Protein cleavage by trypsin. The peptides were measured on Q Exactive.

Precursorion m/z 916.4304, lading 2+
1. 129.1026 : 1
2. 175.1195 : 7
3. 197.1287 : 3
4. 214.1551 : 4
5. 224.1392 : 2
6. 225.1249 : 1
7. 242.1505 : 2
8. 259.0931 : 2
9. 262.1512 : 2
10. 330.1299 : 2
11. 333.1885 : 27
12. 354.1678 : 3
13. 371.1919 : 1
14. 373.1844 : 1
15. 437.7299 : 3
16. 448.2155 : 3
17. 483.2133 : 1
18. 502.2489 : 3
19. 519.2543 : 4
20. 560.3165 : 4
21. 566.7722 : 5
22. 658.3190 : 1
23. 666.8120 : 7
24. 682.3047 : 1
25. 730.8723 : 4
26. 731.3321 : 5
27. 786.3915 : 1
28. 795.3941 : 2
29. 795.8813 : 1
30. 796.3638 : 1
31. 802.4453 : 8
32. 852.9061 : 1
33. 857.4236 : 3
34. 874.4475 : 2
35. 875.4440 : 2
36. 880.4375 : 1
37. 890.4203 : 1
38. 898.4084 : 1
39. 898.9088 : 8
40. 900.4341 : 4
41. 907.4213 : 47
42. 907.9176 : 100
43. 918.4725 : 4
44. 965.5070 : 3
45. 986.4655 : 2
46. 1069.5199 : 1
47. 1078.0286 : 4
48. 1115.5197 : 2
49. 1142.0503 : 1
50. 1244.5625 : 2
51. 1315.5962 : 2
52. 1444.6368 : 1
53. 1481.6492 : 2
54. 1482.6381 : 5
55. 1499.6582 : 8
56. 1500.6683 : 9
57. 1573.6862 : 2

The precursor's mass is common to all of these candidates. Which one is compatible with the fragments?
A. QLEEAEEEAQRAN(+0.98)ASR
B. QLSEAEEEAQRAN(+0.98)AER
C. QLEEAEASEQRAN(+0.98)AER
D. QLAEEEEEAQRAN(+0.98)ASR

A

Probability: 0.99
Identified fragments: 175.1195 (y1); 214.1551 (a2); 224.1392 (b2-H2O); 225.1249 (b2-NH3); 242.1505 (b2); 259.0931 (int(EE)); 262.1512 (y2); 330.1299 (int(EEA)); 333.1885 (y3); 354.1678 (b3-NH3); 371.1919 (b3); 437.7299 (y8^2); 448.2155 (y4); 483.2133 (b4-NH3); 502.2489 (y9^2); 519.2543 (y5); 566.7722 (y10^2); 666.8120 (y12^2); 682.3047 (b6-H2O); 731.3321 (y13^2); 786.3915 (y7-NH3); 857.4236 (y8-NH3); 874.4475 (y8); 907.4213 (parent-H2O^2); 907.9176 (parent-NH3^2); 986.4655 (y9-NH3); 1115.5197 (y10-NH3); 1244.5625 (y11-NH3); 1315.5962 (y12-NH3); 1444.6368 (y13-NH3); 1481.6492 (b13-H2O); 1482.6381 (b13-NH3); 1499.6582 (b13); 1500.6683 (b13 isotope); 1573.6862 (y14-NH3)